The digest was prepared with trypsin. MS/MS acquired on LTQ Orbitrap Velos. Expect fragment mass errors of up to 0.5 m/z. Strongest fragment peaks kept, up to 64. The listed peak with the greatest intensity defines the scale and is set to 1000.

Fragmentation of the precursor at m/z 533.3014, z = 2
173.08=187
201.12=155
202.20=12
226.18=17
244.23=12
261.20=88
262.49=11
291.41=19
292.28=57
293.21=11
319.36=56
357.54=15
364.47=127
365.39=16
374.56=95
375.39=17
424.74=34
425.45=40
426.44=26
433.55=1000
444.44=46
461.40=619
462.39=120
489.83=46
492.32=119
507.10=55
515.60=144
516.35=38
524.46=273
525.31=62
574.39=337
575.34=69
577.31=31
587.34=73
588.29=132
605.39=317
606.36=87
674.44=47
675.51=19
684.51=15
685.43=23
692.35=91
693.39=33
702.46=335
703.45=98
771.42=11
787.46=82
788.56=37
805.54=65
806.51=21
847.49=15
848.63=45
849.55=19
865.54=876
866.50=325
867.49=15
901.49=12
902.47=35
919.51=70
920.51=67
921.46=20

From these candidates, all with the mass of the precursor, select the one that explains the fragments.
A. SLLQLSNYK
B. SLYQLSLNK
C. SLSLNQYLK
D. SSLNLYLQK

Option B, SLYQLSLNK.

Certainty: high
Explained peaks: {"y7(2+)": 433.55, "y7": 865.54, "y4": 461.40, "y5": 574.39, "y6": 702.46, "y7 13C": 866.50, "b5": 605.39, "precursor-18(2+)": 524.46, "a2": 173.08, "b2": 201.12, "b5-17": 588.29, "y4 13C": 462.39, "b4": 492.32, "y6 13C": 703.45, "b6": 692.35, "y2": 261.20, "b5 13C": 606.36, "b7-18": 787.46, "b5-18": 587.34, "b8": 919.51, "y5 13C": 575.34, "b7": 805.54, "b6-18": 674.44, "y8(2+)": 489.83, "b8-17": 902.47, "b6 13C": 693.39, "y6-17": 685.43, "b7 13C": 806.51, "b6-18 13C": 675.51, "b8-18": 901.49}